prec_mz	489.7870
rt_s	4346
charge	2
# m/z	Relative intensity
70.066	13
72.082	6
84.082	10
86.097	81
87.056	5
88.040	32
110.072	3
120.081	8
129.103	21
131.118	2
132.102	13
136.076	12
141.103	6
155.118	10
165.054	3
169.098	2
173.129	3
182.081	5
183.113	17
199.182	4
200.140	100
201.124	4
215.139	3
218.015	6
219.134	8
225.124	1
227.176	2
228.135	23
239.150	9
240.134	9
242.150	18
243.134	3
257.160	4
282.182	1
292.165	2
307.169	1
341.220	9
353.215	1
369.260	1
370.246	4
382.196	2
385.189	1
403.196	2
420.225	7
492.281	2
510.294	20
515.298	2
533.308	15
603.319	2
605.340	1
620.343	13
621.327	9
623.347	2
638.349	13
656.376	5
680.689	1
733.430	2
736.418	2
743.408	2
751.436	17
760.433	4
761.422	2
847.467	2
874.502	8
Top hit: NLLQKYSL
Confidence: 0.99
Modified residues: none
Formula: C45H75N11O13
Precursor error: +5.0 ppm
Matched intensity: 68%
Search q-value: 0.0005
Protein's organism: Homo sapiens
Observed mass: 977.559 Da
Residues whose order the peaks leave open: N1-L2
Identified fragments: 200.140 = a2; 86.097 = immonium L/I; 228.135 = b2; 510.294 = y4; 242.150 = internal LQ; 751.436 = y6; 533.308 = internal LQKY; 638.349 = y5; 620.343 = y5-18; 132.102 = y1; 136.076 = immonium Y; 84.082 = immonium K-17; 621.327 = y5-17; 341.220 = b3; 219.134 = y2; 420.225 = internal QKY; 87.056 = a1; 370.246 = internal LQK; 199.182 = internal LL-28; 257.160 = internal QK; 201.124 = y2-18; 760.433 = b6; 492.281 = y4-18; 382.196 = y3; 292.165 = internal KY; 227.176 = internal LL; 733.430 = y6-18; 847.467 = b7; 743.408 = b6-17

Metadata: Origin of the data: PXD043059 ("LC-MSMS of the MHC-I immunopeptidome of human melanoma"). Organism of origin: Homo sapiens. Digestion: none; peptides measured without protease treatment. What were the spectra measured on? orbitrap.